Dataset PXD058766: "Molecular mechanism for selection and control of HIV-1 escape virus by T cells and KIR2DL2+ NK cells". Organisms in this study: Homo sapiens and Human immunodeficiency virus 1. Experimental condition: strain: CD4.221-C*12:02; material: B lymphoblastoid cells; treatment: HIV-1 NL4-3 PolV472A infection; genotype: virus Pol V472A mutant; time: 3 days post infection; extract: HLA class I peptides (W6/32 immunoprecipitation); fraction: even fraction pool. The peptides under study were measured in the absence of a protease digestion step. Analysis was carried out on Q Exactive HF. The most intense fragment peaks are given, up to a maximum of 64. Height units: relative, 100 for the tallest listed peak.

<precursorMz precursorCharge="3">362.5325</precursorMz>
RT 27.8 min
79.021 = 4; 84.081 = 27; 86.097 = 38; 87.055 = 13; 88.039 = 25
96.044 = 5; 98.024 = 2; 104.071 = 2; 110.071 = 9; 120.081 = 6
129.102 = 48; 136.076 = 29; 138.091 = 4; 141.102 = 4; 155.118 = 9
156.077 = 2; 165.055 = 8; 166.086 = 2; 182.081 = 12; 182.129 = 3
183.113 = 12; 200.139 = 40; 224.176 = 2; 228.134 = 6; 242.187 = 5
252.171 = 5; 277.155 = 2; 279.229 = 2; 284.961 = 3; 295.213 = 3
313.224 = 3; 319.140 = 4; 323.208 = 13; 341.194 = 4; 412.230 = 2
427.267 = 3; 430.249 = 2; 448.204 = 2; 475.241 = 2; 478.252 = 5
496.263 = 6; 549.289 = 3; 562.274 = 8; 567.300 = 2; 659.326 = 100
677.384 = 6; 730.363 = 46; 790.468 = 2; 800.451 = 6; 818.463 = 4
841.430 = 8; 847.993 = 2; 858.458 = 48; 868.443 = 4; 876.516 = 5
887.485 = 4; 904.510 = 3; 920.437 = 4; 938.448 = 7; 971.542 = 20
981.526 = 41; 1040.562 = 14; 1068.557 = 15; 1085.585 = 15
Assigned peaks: 182.081 is y1 +Y; 319.140 is y2 +H; 475.241 is y3 +R; 562.274 is y4 +S; 659.326 is y5 +P; 730.363 is y6 +A; 858.458 is y7 +K; 971.542 is y8 +L; 228.134 is b2 +NL; 427.267 is b4 +KA; 904.510 is b8; 841.430 is y7-NH3; 887.485 is b8-NH3; 87.055 is a1; 200.139 is a2; 876.516 is a8; 1085.585 is precursor; 242.187 is internal-LK; 313.224 is internal-LKA; 341.194 is internal-PSR; 412.230 is internal-APSR; 478.252 is internal-PSRH; 84.081 is imm K-NH3; 86.097 is imm L/I; 110.071 is imm H; 136.076 is imm Y
Peptide: NLKAPSRHY, probability 99%
Modifications: none; Molecular formula: C48H76N16O13; Calculated monoisotopic mass: 1084.5778 Da; Mass error: -1.9 ppm; Intensity explained: 62%; Precursor neutral mass: 1084.576 Da